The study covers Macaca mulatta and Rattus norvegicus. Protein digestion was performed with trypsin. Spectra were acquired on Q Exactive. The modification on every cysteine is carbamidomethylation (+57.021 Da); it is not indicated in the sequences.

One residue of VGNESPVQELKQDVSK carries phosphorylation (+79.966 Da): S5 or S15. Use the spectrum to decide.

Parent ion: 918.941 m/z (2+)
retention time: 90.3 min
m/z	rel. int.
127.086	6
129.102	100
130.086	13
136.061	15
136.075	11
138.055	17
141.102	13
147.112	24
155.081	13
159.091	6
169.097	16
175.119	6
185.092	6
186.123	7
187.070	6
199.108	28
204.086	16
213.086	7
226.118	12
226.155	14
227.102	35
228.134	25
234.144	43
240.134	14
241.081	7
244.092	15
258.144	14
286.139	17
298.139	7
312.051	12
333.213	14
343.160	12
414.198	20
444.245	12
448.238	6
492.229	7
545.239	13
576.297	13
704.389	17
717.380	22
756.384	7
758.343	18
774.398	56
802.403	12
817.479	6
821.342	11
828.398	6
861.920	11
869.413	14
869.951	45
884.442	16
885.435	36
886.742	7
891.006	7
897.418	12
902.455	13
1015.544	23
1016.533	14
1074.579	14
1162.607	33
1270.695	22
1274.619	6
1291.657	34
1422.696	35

The modification is located at S5, i.e. VGNES(ph)PVQELKQDVSK. S5 fits y_2 at 234.144, y_6 at 704.389 and y_11 at 1270.695; the alternative, S15, fails to.

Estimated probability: 0.99
Annotated peaks: 147.112 = y_1 +K; 234.144 = y_2 +S; 333.213 = y_3 +V; 448.238 = y_4 +D; 576.297 = y_5 +Q; 704.389 = y_6 +K; 817.479 = y_7 +L; 1074.579 = y_9 +QE; 1270.695 = y_11 +PV; 869.413 = y_15++; 130.086 = y_1-NH3; 1291.657 = b_12-H3PO4; 129.102 = a_2; 869.951 = p-H3PO4++; 343.160 = int. QDV
Another precursor seems to contribute: ADVQMEFIQGPKEESK [z=2] - 187.070 = b_2; 286.139 = b_3; 414.198 = b_4; 492.229 = y_4; 545.239 = b_5; 717.380 = y_6; 774.398 = y_7; 821.342 = b_7; 902.455 = y_8; 1015.544 = y_9; 1162.607 = y_10; 1422.696 = y_12